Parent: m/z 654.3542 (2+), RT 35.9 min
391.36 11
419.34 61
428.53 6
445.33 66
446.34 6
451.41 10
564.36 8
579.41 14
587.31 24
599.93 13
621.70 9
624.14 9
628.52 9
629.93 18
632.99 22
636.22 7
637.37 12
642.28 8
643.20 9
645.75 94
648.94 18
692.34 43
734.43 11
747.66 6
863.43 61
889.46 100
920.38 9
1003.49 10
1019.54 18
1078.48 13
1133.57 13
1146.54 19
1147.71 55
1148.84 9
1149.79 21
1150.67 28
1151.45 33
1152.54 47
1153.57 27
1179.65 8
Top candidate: [TMTpro]-NPAFEGVNR (99%)
PTMs: a TMTpro tag on the N-terminus | Theoretical neutral mass: 1306.6954 Da | Precursor neutral mass: 1306.694 Da | Order not fixed by the main ion series: P2-A3
Assigned peaks:
mz,ion
445.33,y4
889.46,y8
419.34,b1
587.31,b3
734.43,b4
863.43,b5
920.38,b6
1019.54,b7
1133.57,b8
391.36,a1
645.75,precursor-H2O++
446.34,y4 isotope

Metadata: The sample was obtained from Homo sapiens. Conditions of this sample: material: cultured cells; health: pancreatic ductal adenocarcinoma (KRAS mutant); extract: total peptides (global proteome); multiplexed conditions: SCH772984 1 uM vs vehicle (DMSO), 1 h and 24 h; fraction: 15. Digest: trypsin. Which instrument and fragmentation? Orbitrap Fusion Lumos and CID. Low-resolution MS/MS; allow 0.5 m/z on fragment masses.